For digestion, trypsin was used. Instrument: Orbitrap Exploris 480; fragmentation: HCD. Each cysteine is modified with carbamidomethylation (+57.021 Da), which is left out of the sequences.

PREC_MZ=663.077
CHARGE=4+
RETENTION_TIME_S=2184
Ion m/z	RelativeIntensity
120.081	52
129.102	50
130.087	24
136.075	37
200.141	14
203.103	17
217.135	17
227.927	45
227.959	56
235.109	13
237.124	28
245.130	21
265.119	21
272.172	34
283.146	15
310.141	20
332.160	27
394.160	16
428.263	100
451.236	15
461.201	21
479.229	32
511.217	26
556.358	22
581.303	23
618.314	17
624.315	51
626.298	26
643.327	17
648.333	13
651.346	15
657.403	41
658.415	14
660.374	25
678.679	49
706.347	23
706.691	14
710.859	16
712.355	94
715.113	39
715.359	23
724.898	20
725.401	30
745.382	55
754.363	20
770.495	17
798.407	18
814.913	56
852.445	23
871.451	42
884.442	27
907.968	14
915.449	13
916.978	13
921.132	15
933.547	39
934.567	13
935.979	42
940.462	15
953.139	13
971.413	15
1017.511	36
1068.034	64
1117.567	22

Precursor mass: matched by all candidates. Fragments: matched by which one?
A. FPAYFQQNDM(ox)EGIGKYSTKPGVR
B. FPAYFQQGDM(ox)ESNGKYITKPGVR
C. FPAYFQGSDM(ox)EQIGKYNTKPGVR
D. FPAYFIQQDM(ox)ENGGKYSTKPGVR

The peptide is FPAYFQQGDM(ox)ESNGKYITKPGVR (B). The b and y ion matches total 8 for A, 13 for B, 7 for C and 6 for D.

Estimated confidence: 99%
Peak labels: y4+ = 428.263 | y5+ = 556.358 | y6+ = 657.403 | y7+ = 770.495 | y8+ = 933.547 | y12++ = 660.374 | y13++ = 724.898 | y14++ = 798.407 | y16++ = 884.442 | b2+ = 245.130 | b4+ = 479.229 | b5+ = 626.298 | b6+ = 754.363 | y16-CH4SO++ = 852.445 | a2+ = 217.135 | a4+ = 451.236 | int(PAY) = 332.160 | F immonium = 120.081 | Y immonium = 136.075 | y13++ isotope = 725.401